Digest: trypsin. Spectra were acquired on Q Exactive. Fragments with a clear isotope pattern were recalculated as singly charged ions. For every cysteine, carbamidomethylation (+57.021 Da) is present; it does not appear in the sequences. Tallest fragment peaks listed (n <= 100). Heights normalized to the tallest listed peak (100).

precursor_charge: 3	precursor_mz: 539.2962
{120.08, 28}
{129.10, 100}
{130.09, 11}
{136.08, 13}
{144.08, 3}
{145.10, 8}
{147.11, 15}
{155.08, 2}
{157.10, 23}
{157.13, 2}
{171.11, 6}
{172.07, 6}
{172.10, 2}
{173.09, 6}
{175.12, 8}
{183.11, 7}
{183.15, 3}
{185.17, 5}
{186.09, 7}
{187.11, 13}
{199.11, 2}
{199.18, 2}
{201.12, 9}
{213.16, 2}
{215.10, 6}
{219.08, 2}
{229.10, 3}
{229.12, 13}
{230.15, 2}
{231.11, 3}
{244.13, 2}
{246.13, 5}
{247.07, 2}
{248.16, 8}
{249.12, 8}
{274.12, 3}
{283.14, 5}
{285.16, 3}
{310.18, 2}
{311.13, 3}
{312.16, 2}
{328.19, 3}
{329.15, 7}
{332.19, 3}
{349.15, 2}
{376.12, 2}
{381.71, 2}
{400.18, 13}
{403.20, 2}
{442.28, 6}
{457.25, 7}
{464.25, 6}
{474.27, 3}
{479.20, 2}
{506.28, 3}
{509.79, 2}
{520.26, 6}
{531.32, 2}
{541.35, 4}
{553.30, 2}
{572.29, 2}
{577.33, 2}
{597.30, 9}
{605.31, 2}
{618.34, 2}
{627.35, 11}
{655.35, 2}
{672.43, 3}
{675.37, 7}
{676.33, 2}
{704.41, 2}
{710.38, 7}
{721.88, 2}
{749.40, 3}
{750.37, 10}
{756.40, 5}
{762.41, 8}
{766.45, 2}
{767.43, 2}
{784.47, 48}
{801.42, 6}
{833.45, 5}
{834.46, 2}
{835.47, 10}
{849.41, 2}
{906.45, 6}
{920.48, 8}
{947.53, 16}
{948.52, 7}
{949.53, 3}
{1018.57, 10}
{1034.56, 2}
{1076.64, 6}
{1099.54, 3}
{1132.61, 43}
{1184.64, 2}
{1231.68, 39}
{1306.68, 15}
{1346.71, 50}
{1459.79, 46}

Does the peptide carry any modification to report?
Nope.

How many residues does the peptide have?
It has 15 residues.

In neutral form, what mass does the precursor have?
1614.867 Da, calculated as (m/z − 1.00728) × 3.

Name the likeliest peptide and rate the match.
GVLDVNAYPRPSVTK, 0.99

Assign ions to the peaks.
129.10 a2
130.09 y1-NH3
136.08 Imm-Y
147.11 y1
157.10 b2
183.11 int VT-H2O
185.17 int VL-CO
186.09 int NA
187.11 int SV
201.12 int VT
213.16 int VL
215.10 int DV
229.12 int LD
230.15 y2-H2O
248.16 y2
285.16 int VNA
328.19 int VLD
329.15 int DVN
349.15 int NAY
400.18 int DVNA
474.27 y8^2
509.79 y9^2
531.32 y5
766.45 y7-H2O
784.47 y7
947.53 y8
1018.57 y9
1132.61 y10
1231.68 y11
1346.71 y12
1459.79 y13

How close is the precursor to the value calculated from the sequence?
theoretical_mz=539.2983; error=-3.8 ppm.